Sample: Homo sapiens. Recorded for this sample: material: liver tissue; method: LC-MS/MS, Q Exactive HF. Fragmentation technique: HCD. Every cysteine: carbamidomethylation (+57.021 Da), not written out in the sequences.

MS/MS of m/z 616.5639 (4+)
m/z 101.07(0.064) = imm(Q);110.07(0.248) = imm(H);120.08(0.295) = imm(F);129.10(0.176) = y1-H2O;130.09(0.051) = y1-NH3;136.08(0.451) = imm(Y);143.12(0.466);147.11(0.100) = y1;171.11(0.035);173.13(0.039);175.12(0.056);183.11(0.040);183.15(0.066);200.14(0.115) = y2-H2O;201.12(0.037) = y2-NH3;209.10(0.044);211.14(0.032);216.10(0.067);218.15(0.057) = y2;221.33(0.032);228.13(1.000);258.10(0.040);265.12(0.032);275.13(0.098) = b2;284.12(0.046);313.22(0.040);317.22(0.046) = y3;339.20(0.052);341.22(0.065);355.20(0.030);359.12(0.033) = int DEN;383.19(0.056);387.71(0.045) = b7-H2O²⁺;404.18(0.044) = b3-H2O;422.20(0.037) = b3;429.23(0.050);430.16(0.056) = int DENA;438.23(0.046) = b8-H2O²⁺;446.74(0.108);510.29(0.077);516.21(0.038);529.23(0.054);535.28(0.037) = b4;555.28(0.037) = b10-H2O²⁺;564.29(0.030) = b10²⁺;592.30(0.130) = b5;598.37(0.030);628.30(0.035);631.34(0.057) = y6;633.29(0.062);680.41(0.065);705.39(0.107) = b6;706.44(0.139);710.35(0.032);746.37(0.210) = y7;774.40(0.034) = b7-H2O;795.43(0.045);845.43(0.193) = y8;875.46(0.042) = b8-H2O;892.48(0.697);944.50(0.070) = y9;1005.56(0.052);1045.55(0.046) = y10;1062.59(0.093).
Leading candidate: HHFLGISTFSQYTVVDENAVAK
Assignment confidence: high
Chemical formula: C112H167N29O34
Mass error: +1.4 ppm
Matched intensity: 44%
Bonds covered: 14 of 21
Protein match: Alcohol dehydrogenase 1A (ADH1A, P07327)
Protein positions: 139-160
Species: Homo sapiens
Order taken from the database: S7-S10, Q11-Y12, E17-A19